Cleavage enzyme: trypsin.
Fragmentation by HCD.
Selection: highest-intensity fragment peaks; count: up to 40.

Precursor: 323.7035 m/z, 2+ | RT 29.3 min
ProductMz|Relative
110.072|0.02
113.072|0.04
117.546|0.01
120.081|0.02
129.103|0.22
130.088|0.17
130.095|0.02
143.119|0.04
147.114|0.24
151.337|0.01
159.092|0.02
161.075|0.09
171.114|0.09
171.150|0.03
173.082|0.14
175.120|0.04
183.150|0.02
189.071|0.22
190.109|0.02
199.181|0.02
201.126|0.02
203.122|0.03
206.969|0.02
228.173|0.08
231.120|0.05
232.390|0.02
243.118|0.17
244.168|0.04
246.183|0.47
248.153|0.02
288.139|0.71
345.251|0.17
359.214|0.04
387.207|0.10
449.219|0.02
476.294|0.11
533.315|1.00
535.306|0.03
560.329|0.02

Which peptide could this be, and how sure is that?
IGMVVK (high)

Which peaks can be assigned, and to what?
129.103 is y1-H2O | 130.088 is y1-NH3 | 143.119 is a2 | 147.114 is y1 | 161.075 is internal GM-CO | 171.114 is b2 | 189.071 is internal GM | 203.122 is internal MV-CO | 228.173 is y2-H2O | 231.120 is internal MV | 246.183 is y2 | 288.139 is internal GMV | 345.251 is y3 | 387.207 is internal GMVV | 476.294 is y4 | 533.315 is y5